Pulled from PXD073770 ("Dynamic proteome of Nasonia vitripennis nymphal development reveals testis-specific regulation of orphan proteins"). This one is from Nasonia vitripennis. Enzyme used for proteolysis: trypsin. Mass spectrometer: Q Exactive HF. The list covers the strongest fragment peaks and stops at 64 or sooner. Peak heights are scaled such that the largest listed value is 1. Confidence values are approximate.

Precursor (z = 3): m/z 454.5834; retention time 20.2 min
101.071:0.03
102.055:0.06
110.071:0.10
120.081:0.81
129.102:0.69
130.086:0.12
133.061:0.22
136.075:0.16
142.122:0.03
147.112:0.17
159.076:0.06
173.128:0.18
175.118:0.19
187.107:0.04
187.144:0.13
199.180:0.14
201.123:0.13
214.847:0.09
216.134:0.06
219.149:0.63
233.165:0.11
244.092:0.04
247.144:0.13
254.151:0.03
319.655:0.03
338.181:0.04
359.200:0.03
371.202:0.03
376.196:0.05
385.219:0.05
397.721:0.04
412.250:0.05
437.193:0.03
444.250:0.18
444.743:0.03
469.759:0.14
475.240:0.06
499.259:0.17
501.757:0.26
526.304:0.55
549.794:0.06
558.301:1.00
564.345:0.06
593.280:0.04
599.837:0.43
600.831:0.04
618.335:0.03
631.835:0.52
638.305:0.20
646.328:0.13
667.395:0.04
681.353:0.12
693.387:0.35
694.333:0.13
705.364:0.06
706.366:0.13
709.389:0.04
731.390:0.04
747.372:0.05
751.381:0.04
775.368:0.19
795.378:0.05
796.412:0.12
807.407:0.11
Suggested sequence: VFIDRPM[Oxidation]KPSR
Match probability: 0.99
Modifications: oxidation on M7 | Formula: C60H100N18O16S | Calculated monoisotopic mass: 1360.7285 Da | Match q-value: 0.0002 | From protein: Ran-GTPase activating protein 1 C-terminal domain-containing protein (100122043, A0A7M7HD47) | Species: Nasonia vitripennis | Precursor neutral mass: 1360.728 Da
What each peak is: 175.118 (y1) | 359.200 (y3) | 731.390 (y6) | 444.250 (y7++) | 501.757 (y8++) | 558.301 (y9++) | 631.835 (y10++) | 247.144 (b2) | 412.250 (y7-CH4SO++) | 469.759 (y8-CH4SO++) | 526.304 (y9-CH4SO++) | 549.794 (y9-NH3++) | 599.837 (y10-CH4SO++) | 219.149 (a2) | 385.219 (internal-IDR) | 120.081 (Imm-F)